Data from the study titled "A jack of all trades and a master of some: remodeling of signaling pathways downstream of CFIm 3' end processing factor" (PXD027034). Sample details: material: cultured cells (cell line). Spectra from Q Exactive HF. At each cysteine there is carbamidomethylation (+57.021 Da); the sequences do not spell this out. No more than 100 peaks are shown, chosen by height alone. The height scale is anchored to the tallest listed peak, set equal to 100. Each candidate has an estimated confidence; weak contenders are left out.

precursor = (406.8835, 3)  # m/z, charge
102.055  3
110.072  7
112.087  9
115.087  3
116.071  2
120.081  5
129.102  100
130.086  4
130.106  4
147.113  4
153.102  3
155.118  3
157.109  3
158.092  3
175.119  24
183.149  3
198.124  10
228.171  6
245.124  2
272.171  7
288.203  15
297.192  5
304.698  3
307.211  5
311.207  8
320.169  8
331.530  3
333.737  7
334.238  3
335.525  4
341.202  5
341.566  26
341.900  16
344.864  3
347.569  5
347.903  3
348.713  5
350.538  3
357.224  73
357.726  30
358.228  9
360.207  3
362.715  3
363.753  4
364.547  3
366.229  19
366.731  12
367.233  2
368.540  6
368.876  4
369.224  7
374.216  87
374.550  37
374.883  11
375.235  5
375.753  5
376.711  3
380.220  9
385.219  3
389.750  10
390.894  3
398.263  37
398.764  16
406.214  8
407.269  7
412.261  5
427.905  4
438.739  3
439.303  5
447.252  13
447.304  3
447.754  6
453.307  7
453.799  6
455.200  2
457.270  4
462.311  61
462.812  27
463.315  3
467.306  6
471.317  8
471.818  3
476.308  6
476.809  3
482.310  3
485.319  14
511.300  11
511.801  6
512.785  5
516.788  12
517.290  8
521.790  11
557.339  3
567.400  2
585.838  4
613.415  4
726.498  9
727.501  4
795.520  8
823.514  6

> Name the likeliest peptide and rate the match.
1. VKS[Phospho]LKKS[Phospho]LR, 99%

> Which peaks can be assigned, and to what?
175.119 -> y1, 288.203 -> y2, 455.200 -> y3, 228.171 -> b2, 157.109 -> y1-H2O, 158.092 -> y1-NH3, 357.224 -> y3-H3PO4, 485.319 -> y4-H3PO4, 613.415 -> y5-H3PO4, 307.211 -> y5-H3PO4^2, 726.498 -> y6-H3PO4, 363.753 -> y6-H3PO4^2, 447.252 -> y7-H3PO4^2, 511.300 -> y8-H3PO4^2, 297.192 -> b3-H3PO4, 333.737 -> b6-H3PO4^2, 374.216 -> p-H3PO4^3, 112.087 -> imm R-NH3, 334.238 -> b6-H3PO4^2 isotope, 358.228 -> y3-H3PO4 isotope, 374.550 -> p-H3PO4^3 isotope, 374.883 -> p-H3PO4^3 2nd isotope, 447.754 -> y7-H3PO4^2 isotope, 511.801 -> y8-H3PO4^2 isotope, 727.501 -> y6-H3PO4 isotope

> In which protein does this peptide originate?
Lethal(2) giant larvae protein homolog 1 (LLGL1, Q15334), residues 653 to 661 (shared; other genes: 1).